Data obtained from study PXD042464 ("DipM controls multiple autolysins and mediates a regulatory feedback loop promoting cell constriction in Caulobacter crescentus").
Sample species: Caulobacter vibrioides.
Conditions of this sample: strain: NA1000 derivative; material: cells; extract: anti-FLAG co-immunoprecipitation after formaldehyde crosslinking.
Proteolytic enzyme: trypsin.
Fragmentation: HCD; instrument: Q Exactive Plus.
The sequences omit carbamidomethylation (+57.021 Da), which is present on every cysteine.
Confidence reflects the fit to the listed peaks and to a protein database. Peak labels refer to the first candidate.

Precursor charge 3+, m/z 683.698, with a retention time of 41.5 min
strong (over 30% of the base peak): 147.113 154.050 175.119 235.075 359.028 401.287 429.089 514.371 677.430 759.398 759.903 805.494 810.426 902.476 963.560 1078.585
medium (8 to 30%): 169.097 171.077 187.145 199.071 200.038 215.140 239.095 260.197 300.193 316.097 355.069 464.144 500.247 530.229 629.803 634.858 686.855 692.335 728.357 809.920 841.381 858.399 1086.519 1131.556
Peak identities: [(175.12, "y1"), (199.07, "b2-H2O"), (401.29, "y3"), (514.37, "y4"), (677.43, "y5"), (805.49, "y6"), (858.40, "b9"), (963.56, "y8"), (1078.59, "y9"), (1086.52, "b11")]
First choice: ESAAKNGEALDGTQYILIR
P(correct): 90%
Lower-ranked matches: none found
Chemical formula: C88H145N25O31
Monoisotopic mass: 2048.0538 Da
Explained intensity: 33%
Bond coverage: 8 of 18
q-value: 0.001
Observed mass: 2048.072 Da
Order not fixed by the main ion series: E1-A9, G12-T13